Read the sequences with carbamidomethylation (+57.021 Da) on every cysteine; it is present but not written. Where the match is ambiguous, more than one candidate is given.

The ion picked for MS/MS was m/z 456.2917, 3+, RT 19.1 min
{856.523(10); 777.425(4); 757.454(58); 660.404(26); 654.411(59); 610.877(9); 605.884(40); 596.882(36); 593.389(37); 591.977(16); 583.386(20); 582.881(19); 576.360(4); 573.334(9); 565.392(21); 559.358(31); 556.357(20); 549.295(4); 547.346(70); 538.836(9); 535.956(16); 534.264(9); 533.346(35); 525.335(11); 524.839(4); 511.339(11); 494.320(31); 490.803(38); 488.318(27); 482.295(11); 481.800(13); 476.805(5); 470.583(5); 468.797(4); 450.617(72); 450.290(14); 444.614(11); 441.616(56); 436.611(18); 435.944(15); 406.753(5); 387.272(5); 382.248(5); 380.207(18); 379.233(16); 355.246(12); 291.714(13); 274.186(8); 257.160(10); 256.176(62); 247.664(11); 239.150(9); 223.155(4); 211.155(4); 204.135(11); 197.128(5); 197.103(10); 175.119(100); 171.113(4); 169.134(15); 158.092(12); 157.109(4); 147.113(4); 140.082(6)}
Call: RVVRVPTATLVR - high, 99%
PTMs: none
Monoisotopic mass: 1365.8569 Da
Precursor error: -2.6 ppm
Bonds covered: 11 of 11
Precursor neutral mass: 1365.853 Da
Peak annotations: {"157.11": "y1-H2O", "158.09": "y1-NH3", "169.13": "internal VP-CO", "175.12": "y1", "197.13": "internal VP", "239.15": "b2-NH3", "247.66": "b4-NH3^2+", "256.18": "b2", "257.16": "y2-NH3", "274.19": "y2", "355.25": "b3", "379.23": "y7^2+", "387.27": "y3", "450.29": "p-H2O^3+", "450.62": "p-NH3^3+", "481.80": "b9-H2O^2+", "482.30": "b9-NH3^2+", "488.32": "y4", "490.80": "b9^2+", "494.32": "b4-NH3", "511.34": "b4", "538.84": "b10-NH3^2+", "547.35": "b10^2+", "556.36": "y10^2+", "559.36": "y5", "593.39": "b5-NH3", "596.88": "b11^2+", "605.88": "y11^2+", "660.40": "y6", "757.45": "y7", "856.52": "y8"}

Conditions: Sample: Homo sapiens. Sample conditions: strain: HEK293T; material: virus-like particles; genotype: GAG-unrelated bait (control). MS2 fragmentation method: HCD.